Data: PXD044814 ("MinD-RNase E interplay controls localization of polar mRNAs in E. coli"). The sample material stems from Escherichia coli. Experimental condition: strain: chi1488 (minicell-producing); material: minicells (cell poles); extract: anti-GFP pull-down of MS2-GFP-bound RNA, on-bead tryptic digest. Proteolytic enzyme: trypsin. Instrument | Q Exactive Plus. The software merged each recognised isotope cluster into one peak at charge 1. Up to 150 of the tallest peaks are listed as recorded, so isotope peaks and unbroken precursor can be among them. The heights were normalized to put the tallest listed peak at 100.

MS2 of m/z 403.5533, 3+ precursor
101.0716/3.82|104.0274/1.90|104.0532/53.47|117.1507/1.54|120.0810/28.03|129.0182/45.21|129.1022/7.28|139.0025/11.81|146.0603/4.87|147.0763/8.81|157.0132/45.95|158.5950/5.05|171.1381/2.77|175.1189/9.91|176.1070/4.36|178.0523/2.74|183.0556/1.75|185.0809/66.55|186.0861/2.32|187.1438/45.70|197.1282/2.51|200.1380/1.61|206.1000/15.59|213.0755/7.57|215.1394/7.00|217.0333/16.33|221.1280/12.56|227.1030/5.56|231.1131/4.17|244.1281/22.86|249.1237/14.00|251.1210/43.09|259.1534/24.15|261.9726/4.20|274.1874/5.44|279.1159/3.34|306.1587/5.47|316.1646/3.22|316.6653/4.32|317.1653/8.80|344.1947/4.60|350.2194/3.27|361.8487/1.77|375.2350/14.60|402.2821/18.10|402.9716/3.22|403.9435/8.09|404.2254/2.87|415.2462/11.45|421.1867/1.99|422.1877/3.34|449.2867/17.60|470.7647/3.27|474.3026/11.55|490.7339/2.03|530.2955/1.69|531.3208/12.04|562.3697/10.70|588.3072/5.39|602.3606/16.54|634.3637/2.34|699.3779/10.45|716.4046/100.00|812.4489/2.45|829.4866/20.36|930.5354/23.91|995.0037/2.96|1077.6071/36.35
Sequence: MFTINAEVRK [very high]
Elemental formula: C53H89N15O15S
Calculated monoisotopic mass: 1207.6383 Da
Precursor error: -0.2 ppm
Protein's organism: Escherichia coli
Neutral mass: 1207.638 Da
Fragment ions:
531.3208 y4
602.3606 y5
716.4046 y6
829.4866 y7
415.2462 y7^2+
930.5354 y8
1077.6071 y9
279.1159 b2
129.1022 y1-18
699.3779 y6-17
530.2955 y9-18^2+
251.1210 a2
186.0861 internal-NA
187.1438 internal-TI-28
197.1282 internal-TI-18
215.1394 internal-TI
221.1280 internal-FT-28
231.1131 internal-FT-18
249.1237 internal-FT
104.0532 imm. M
120.0810 imm. F